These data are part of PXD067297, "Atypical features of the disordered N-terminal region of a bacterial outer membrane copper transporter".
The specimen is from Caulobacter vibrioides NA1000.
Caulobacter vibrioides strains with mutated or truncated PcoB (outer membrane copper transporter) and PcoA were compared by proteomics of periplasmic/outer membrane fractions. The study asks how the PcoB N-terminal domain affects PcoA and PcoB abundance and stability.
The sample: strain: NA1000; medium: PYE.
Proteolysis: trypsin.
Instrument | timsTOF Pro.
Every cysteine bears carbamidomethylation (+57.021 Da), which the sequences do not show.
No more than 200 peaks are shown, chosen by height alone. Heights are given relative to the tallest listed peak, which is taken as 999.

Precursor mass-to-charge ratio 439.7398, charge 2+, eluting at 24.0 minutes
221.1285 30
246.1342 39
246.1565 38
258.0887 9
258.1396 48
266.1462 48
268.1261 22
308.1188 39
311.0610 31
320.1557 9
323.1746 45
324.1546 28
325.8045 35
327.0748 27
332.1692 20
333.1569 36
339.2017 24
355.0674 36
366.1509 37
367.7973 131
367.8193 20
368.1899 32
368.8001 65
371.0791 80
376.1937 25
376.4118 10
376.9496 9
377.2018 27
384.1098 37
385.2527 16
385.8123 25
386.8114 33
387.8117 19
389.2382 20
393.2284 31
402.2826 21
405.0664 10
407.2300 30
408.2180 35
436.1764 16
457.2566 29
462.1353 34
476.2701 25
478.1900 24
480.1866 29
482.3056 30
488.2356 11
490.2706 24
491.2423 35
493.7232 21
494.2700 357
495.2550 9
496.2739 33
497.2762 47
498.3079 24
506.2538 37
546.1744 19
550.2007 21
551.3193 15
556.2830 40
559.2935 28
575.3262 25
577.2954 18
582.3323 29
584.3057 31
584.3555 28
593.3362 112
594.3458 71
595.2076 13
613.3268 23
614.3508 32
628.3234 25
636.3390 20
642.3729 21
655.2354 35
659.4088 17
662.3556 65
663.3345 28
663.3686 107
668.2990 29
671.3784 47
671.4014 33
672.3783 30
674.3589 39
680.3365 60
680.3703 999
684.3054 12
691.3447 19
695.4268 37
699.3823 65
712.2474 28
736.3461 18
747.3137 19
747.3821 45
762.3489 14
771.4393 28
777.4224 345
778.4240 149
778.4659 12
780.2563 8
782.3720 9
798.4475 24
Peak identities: 246.16 is y2, 393.23 is y3, 494.27 is y4, 593.34 is y5, 680.37 is y6, 777.42 is y7, 376.19 is y3-NH3, 575.33 is y5-H2O, 662.36 is y6-H2O, 663.33 is y6-NH3, 268.13 is b3-H2O, 258.14 is a3, 778.42 is y7 13C
Assignment: TPSVTFAR 0.99
Mods: none
Chemical formula: C39H63N11O12
Theoretical neutral mass: 877.4658 Da
Intensity explained: 45%
Cleavages seen: 6 of 7
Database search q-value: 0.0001
Protein's organism: Caulobacter vibrioides
Residues whose order the peaks leave open: A7-R8